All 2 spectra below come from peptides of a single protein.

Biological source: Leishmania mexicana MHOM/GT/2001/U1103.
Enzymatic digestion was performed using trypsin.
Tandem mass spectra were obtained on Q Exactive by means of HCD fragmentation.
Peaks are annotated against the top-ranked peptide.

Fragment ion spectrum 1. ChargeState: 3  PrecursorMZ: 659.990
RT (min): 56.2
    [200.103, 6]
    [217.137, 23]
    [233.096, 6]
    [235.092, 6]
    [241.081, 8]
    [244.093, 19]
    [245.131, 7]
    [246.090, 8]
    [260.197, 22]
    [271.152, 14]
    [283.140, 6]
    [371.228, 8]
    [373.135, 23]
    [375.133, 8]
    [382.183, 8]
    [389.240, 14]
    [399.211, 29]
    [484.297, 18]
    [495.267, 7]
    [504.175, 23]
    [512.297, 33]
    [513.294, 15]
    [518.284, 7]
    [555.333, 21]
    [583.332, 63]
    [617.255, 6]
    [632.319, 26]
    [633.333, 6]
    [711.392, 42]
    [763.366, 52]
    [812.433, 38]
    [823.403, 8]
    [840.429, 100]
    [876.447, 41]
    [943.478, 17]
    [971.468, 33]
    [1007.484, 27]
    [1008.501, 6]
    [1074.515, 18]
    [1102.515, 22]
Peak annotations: int. AQ at 200.103 | int. ML-CO at 217.137 | int. NE at 244.093 | int. ML at 245.131 | int. MN at 246.090 | y2 at 260.197 | b2 at 271.152 | y3-H2O at 371.228 | int. NEE at 373.135 | int. MNE at 375.133 | y6++ at 382.183 | y3 at 389.240 | b3 at 399.211 | a4 at 484.297 | b4-NH3 at 495.267 | int. MNEE at 504.175 | b4 at 512.297 | y4 at 518.284 | a5 at 555.333 | b5 at 583.332 | y5 at 632.319 | b6 at 711.392 | y6 at 763.366 | a7 at 812.433 | b7-NH3 at 823.403 | b7 at 840.429 | y7 at 876.447 | a8 at 943.478 | b8 at 971.468 | y8 at 1007.484 | a9 at 1074.515 | b9 at 1102.515
Ranking: {"NRQLAQEMMLMNEELK": 0.99}

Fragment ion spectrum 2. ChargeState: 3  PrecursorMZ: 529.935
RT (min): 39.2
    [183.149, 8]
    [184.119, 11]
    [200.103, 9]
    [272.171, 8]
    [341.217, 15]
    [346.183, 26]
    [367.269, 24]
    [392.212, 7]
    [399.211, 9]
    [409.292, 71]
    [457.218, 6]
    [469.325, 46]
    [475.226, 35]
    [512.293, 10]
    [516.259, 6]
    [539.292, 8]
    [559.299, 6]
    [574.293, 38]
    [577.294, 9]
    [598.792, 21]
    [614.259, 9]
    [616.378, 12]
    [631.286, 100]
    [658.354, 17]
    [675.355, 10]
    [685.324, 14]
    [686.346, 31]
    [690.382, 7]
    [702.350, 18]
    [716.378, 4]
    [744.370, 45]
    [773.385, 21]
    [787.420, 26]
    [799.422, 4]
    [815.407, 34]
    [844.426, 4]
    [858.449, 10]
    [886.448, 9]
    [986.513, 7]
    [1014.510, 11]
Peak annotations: int. AQ at 200.103 | y3 at 346.183 | y4-H2O at 457.218 | y4 at 475.226 | b4 at 516.259 | y5 at 574.293 | b5-NH3 at 614.259 | b5 at 631.286 | y6-NH3 at 685.324 | y6 at 702.350 | a6 at 716.378 | b6 at 744.370 | y7 at 773.385 | b7 at 815.407 | y8 at 844.426 | a8 at 858.449 | b8 at 886.448 | a9 at 986.513 | b9 at 1014.510
Ranking: {"RMVEDLAAQVEGNR": 0.99}

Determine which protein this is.
Cilia- and flagella-associated protein 53 (LMXM_23_1450, E9AWH7).

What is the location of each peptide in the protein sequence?
RMVEDLAAQVEGNR (203-216), NRQLAQEMMLMNEELK (255-270).

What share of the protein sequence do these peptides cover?
A total of 30 of 490 residues (6%).